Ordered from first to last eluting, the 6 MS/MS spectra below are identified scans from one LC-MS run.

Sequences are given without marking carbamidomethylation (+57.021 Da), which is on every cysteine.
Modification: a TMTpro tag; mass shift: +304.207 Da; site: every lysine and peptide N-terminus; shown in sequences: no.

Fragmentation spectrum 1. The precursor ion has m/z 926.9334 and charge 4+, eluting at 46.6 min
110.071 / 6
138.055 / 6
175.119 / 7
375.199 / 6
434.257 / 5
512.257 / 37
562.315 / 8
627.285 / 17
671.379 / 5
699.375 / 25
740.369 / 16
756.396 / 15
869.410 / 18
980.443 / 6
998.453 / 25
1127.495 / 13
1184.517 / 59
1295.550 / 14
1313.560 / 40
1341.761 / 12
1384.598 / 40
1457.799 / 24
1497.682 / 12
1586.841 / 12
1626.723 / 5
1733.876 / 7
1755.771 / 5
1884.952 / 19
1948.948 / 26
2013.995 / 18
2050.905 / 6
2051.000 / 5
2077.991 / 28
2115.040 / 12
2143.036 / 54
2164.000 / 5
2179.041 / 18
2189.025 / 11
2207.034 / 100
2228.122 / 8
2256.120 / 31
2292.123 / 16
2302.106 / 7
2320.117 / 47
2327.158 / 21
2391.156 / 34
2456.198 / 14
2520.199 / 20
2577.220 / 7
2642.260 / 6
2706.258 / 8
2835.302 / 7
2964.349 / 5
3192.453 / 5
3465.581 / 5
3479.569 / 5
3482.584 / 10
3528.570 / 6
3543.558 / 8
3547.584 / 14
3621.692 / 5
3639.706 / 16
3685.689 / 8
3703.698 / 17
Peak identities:
175.119	y1
375.199	y3
512.257	y4
627.285	y5
740.369	y6
869.410	y7
998.453	y8
1127.495	y9
1184.517	y10
1313.560	y11
1384.598	y12
1497.682	y13
1626.723	y14
1755.771	y15
434.257	b1
562.315	b3
699.375	b4
756.396	b5
1457.799	b9
1586.841	b10
1733.876	b11
980.443	y8-H2O
1295.550	y11-H2O
671.379	a4
110.071	Imm-H
Rank 1: EAGHGPGKDEM(ox)TDEELAEGEEEIDHAER
Match confidence: confident
PTMs: oxidation on M11; Mass error: +0.1 ppm; Explained intensity: 40%

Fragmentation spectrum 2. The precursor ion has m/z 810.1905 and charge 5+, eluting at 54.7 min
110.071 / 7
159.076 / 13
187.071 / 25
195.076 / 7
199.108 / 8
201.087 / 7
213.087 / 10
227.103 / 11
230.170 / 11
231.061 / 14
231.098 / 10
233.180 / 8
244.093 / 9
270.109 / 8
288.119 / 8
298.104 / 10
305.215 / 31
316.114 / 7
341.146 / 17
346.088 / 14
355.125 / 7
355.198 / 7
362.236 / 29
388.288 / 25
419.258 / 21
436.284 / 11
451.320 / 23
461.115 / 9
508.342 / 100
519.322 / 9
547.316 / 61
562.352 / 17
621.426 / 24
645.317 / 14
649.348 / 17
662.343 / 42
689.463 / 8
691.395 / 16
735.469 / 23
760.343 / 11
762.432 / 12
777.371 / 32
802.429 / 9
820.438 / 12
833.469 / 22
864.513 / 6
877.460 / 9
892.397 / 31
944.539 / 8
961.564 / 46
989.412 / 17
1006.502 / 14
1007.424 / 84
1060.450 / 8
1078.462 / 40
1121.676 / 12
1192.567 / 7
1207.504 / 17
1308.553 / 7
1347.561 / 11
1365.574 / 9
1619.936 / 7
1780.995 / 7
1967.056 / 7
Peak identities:
451.320	y1
508.342	y2
621.426	y3
735.469	y4
864.513	y5
961.564	y6
1780.995	y10
1967.056	y12
362.236	b1
419.258	b2
547.316	b3
662.343	b4
777.371	b5
892.397	b6
1007.424	b7
1078.462	b8
1207.504	b9
1308.553	b10
1365.574	b11
944.539	y6-NH3
645.317	b4-NH3
760.343	b5-NH3
989.412	b7-H2O
1060.450	b8-H2O
1347.561	b11-H2O
519.322	a3
159.076	internal TG
187.071	internal DA
199.108	internal EP-CO
201.087	internal AE
213.087	internal ET-H2O
227.103	internal EP
231.061	internal DD
231.098	internal ET
244.093	internal QD
270.109	internal ETG-H2O
288.119	internal ETG
298.104	internal DAE-H2O
316.114	internal DAE
341.146	internal PEN
346.088	internal DDD
461.115	internal DDDD
562.352	internal EK
691.395	internal EEK
820.438	internal EEEK
305.215	cleaved tag
Rank 1: GGQDDDDAETGLTEGEGEGEEEKEPENLGK
Match confidence: confident
PTMs: only the fixed ones; Mass error: -0.5 ppm; Explained intensity: 83%

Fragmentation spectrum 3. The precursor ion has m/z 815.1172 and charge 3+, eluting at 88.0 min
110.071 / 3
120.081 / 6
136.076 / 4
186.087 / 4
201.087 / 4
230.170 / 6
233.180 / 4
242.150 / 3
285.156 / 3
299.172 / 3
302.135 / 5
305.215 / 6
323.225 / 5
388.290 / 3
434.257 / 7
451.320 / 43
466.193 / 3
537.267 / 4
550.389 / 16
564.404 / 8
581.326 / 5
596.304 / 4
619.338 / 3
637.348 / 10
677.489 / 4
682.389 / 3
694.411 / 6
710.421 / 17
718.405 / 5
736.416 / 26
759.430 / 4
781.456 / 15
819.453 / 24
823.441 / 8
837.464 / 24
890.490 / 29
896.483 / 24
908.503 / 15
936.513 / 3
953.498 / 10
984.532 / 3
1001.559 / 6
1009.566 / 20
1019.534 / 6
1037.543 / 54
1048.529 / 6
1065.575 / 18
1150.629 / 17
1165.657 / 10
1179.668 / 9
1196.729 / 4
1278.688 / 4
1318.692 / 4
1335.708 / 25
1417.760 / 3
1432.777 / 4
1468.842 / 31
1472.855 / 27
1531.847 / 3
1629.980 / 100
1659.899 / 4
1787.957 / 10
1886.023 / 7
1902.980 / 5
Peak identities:
451.320	y1
550.389	y2
710.421	y3
781.456	y4
896.483	y5
1009.566	y6
1165.657	y8
637.348	b4
736.416	b5
837.464	b6
908.503	b7
1037.543	b8
1150.629	b9
1278.688	b10
1335.708	b11
619.338	b4-H2O
718.405	b5-H2O
819.453	b6-H2O
890.490	b7-H2O
1019.534	b8-H2O
1318.692	b11-NH3
1417.760	b12-NH3
186.087	internal QG
201.087	internal AE
242.150	internal IQ
285.156	internal QGV
299.172	internal IQG
302.135	internal TAE
305.215	cleaved tag
Rank 1: SGSTVTAEIQGVIDACVK
Match confidence: confident
PTMs: only the fixed ones; Mass error: +0.5 ppm; Explained intensity: 56%

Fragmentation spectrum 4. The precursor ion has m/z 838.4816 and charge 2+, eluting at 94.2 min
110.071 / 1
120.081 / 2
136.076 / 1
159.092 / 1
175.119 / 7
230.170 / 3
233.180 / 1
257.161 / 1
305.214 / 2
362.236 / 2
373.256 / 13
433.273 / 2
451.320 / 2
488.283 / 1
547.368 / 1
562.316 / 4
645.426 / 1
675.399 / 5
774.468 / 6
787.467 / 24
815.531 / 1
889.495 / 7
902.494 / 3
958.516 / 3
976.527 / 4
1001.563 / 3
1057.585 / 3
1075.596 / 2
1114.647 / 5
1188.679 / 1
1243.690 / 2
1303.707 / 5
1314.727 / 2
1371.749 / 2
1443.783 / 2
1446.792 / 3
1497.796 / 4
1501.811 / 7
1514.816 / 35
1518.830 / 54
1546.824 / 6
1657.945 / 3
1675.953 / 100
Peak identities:
175.119	y1
787.467	y7
902.494	y8
1243.690	y11
433.273	b1
774.468	b4
889.495	b5
976.527	b6
257.161	y2-NH3
958.516	b6-H2O
1675.953	parent
305.214	cleaved tag
Rank 1: QLDLDSILAEVR
Match confidence: probable
PTMs: only the fixed ones; Mass error: +0.6 ppm; Explained intensity: 48%

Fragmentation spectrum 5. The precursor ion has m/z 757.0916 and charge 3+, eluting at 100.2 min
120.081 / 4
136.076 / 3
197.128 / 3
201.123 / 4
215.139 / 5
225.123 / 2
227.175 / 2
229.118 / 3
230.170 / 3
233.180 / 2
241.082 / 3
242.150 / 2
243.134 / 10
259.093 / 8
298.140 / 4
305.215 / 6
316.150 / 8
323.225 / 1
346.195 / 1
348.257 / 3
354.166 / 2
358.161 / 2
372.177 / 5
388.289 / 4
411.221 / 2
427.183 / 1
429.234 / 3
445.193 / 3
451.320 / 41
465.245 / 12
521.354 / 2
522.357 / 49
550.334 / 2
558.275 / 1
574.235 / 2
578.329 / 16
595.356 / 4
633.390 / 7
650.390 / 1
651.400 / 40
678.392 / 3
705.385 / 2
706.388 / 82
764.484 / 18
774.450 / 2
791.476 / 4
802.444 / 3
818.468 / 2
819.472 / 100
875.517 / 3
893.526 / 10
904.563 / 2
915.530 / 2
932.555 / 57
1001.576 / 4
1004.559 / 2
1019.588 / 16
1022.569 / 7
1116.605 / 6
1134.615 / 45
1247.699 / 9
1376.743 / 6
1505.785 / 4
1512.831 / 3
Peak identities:
451.320	y1
522.357	y2
651.400	y3
764.484	y4
893.526	y5
1022.569	y6
465.245	b1
578.329	b2
706.388	b3
819.472	b4
932.555	b5
1019.588	b6
1134.615	b7
1247.699	b8
1376.743	b9
1505.785	b10
633.390	y3-H2O
875.517	y5-H2O
1004.559	y6-H2O
802.444	b4-NH3
915.530	b5-NH3
1001.576	b6-H2O
1116.605	b7-H2O
550.334	a2
678.392	a3
791.476	a4
904.563	a5
201.123	internal LS
215.139	internal LE-CO
225.123	internal LE-H2O
227.175	internal LL
229.118	internal DL
241.082	internal EE-H2O
242.150	internal LQ
243.134	internal LE
259.093	internal EE
298.140	internal LSD-H2O
316.150	internal LSD
354.166	internal LEE-H2O
358.161	internal DLE
372.177	internal LEE
429.234	internal LLSD
445.193	internal SDLE
305.215	cleaved tag
Rank 1: CLQLLSDLEELEAK
Match confidence: confident
PTMs: only the fixed ones; Mass error: -0.1 ppm; Explained intensity: 93%

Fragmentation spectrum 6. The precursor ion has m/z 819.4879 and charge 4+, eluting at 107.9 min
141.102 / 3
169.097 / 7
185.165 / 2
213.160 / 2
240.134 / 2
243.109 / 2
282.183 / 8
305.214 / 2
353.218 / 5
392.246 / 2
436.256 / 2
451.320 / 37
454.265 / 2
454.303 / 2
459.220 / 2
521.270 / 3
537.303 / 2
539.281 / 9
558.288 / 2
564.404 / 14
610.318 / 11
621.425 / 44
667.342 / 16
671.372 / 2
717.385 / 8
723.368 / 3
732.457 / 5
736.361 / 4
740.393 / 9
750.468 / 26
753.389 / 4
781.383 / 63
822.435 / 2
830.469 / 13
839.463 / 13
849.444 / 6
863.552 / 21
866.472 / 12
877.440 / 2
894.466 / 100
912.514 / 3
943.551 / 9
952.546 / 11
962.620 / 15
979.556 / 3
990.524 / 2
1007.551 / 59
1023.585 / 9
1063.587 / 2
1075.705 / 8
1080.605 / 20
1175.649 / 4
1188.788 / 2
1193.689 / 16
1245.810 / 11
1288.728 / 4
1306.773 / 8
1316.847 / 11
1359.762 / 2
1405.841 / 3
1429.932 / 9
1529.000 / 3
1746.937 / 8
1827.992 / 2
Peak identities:
451.320	y1
564.404	y2
621.425	y3
750.468	y4
863.552	y5
962.620	y6
1075.705	y7
1188.788	y8
1245.810	y9
1316.847	y10
1429.932	y11
1529.000	y12
392.246	b1
539.281	b2
610.318	b3
667.342	b4
781.383	b5
894.466	b6
1007.551	b7
1175.649	b9
1288.728	b10
1359.762	b11
1746.937	b15
732.457	y4-H2O
521.270	b2-H2O
717.385	b5-CH4SO
830.469	b6-CH4SO
877.440	b6-NH3
943.551	b7-CH4SO
990.524	b7-NH3
1827.992	b16-H2O
753.389	a5
866.472	a6
979.556	a7
141.102	internal PA-CO
169.097	internal PA
185.165	internal VI-CO
213.160	internal VI
243.109	internal AGN
282.183	internal IPA
353.218	internal PAIA
454.265	internal PAIAT
305.214	cleaved tag
Rank 1: SM(ox)AGNIIPAIATTNAVIAGLIVLEGLK
Match confidence: confident
PTMs: oxidation on M2; Mass error: -0.2 ppm; Explained intensity: 83%

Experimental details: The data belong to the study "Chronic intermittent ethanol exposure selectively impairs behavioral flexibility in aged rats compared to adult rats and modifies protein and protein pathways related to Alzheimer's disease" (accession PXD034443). The sample was prepared from Rattus norvegicus. Sample details: material: hippocampus; time: aged (70 weeks old at start); tmt mix: ethanol gavage and water gavage rats; fraction: 1. The peptides come from proteins digested with trypsin. Instrument used: Q Exactive HF.